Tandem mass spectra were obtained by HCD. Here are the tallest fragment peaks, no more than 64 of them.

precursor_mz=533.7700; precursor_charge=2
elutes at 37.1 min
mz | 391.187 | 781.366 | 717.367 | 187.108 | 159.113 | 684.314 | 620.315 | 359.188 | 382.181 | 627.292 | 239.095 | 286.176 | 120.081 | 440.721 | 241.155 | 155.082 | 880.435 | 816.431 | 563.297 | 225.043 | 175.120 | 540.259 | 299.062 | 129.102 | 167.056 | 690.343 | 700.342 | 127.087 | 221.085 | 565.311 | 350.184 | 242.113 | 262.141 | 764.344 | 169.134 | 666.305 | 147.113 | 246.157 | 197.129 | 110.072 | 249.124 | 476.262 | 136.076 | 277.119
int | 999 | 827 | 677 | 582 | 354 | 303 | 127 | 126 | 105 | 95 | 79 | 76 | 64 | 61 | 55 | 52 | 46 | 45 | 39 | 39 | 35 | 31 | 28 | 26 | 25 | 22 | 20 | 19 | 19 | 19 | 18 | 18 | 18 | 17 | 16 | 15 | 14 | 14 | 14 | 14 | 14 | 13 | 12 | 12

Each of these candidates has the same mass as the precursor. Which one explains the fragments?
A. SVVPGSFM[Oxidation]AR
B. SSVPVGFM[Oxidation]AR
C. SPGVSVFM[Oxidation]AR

It's A: SVVPGSFM[Oxidation]AR. Matching the b and y ions to the spectrum gives 11 for A, 3 for B and 4 for C.

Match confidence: 99%
Fragment annotation: 120.081 is F immonium | 127.087 is PG-28 internal | 155.082 is PG internal | 159.113 is a2 | 169.134 is VP-28 internal | 175.120 is y1 | 187.108 is b2 | 197.129 is VP internal | 242.113 is PGS internal | 246.157 is y2 | 286.176 is b3 | 359.188 is y7-64^2 | 382.181 is y7-18^2 | 391.187 is y7^2 | 440.721 is y8^2 | 476.262 is y4-64 | 540.259 is y4 | 563.297 is y5-64 | 620.315 is y6-64 | 627.292 is y5 | 666.305 is y6-18 | 684.314 is y6 | 717.367 is y7-64 | 764.344 is y7-17 | 781.366 is y7 | 816.431 is y8-64 | 880.435 is y8